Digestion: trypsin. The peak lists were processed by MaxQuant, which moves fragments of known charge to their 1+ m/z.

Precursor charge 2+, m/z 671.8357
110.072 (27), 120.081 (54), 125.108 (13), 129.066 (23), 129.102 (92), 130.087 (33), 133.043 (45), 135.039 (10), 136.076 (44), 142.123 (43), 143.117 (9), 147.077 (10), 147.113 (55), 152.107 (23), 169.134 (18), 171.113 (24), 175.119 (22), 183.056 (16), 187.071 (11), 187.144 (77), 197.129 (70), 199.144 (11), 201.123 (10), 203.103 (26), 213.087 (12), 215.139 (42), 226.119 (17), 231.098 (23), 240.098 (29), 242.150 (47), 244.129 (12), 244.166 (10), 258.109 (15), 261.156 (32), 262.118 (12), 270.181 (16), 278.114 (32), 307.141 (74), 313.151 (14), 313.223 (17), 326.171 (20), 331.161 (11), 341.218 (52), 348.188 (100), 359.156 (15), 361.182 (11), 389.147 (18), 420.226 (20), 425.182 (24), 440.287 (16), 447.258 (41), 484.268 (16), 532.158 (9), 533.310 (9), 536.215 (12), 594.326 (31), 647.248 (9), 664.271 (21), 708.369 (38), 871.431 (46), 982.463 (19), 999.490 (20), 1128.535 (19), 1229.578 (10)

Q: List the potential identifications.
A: LTEQYNFVSNK - very strong, 99%

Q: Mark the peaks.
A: {"348.188": "y3", "129.102": "y1-H2O", "187.144": "a2", "197.129": "b2-H2O", "147.113": "y1", "120.081": "immonium F", "871.431": "y7", "136.076": "immonium Y", "215.139": "b2", "447.258": "y4", "708.369": "y6", "130.087": "y1-NH3", "261.156": "y2", "278.114": "internal YN", "594.326": "y5", "240.098": "internal EQ-H2O", "203.103": "internal TE-CO", "425.182": "internal YNF", "231.098": "internal TE", "326.171": "b3-H2O", "999.490": "y8", "982.463": "y8-NH3", "1128.535": "y9", "258.109": "internal EQ", "359.156": "internal TEQ", "213.087": "internal TE-H2O", "262.118": "internal NF", "244.129": "y2-NH3", "331.161": "y3-NH3", "1229.578": "y10"}